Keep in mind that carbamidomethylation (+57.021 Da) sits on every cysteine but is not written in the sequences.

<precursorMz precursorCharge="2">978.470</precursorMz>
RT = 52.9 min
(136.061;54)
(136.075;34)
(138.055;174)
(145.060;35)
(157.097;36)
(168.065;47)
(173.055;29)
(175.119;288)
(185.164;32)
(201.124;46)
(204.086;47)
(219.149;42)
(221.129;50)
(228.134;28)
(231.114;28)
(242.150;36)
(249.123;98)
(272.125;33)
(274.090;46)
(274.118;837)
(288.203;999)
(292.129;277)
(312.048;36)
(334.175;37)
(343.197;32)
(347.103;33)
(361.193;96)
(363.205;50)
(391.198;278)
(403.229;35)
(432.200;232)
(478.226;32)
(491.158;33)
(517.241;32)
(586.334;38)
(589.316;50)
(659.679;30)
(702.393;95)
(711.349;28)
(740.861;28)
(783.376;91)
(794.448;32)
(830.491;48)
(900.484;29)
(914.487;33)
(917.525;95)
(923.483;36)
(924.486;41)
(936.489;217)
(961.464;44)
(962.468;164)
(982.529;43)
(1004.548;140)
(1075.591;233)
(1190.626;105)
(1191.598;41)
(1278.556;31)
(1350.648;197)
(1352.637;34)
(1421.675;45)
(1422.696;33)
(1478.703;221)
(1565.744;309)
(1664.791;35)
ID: [Carbamyl]-TFVSGACDASSKLWDIR
Estimated probability: 99%
Modifications: carbamylation on the N-terminus
Chemical formula: C84H130N24O28S
Share of listed intensity explained: 69%
From protein: Guanine nucleotide-binding protein subunit beta-4 (GNB4, Q9HAV0)
Taxon: Homo sapiens
Neutral mass: 1954.925 Da
Fragment assignments:
(136.061;54) n/a
(136.075;34) n/a
(138.055;174) n/a
(145.060;35) b1
(157.097;36) n/a
(168.065;47) n/a
(173.055;29) n/a
(175.119;288) y1
(185.164;32) n/a
(201.124;46) n/a
(204.086;47) n/a
(219.149;42) n/a
(221.129;50) n/a
(228.134;28) n/a
(231.114;28) n/a
(242.150;36) n/a
(249.123;98) n/a
(272.125;33) n/a
(274.090;46) n/a
(274.118;837) b2-H2O
(288.203;999) y2
(292.129;277) b2
(312.048;36) n/a
(334.175;37) internal-FVS
(343.197;32) n/a
(347.103;33) internal-ACD
(361.193;96) n/a
(363.205;50) a3
(391.198;278) b3
(403.229;35) y3
(432.200;232) n/a
(478.226;32) b4
(491.158;33) n/a
(517.241;32) b5-H2O
(586.334;38) n/a
(589.316;50) y4
(659.679;30) n/a
(702.393;95) y5
(711.349;28) y12^2
(740.861;28) n/a
(783.376;91) y14^2
(794.448;32) n/a
(830.491;48) y6
(900.484;29) y7-NH3
(914.487;33) n/a
(917.525;95) y7
(923.483;36) n/a
(924.486;41) n/a
(936.489;217) n/a
(961.464;44) n/a
(962.468;164) n/a
(982.529;43) n/a
(1004.548;140) y8
(1075.591;233) y9
(1190.626;105) y10
(1191.598;41) n/a
(1278.556;31) n/a
(1350.648;197) y11
(1352.637;34) n/a
(1421.675;45) y12
(1422.696;33) n/a
(1478.703;221) y13
(1565.744;309) y14
(1664.791;35) y15

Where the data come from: This one is from Homo sapiens. Experimental condition: material: lung tissue; clinical group: lung squamous cell carcinoma tumor; method: label-free LC-MS/MS, Q Exactive, basic reversed-phase fractionation; fraction: bRPLC fraction 05. The peptides result from digestion with trypsin. Fragmentation technique: HCD.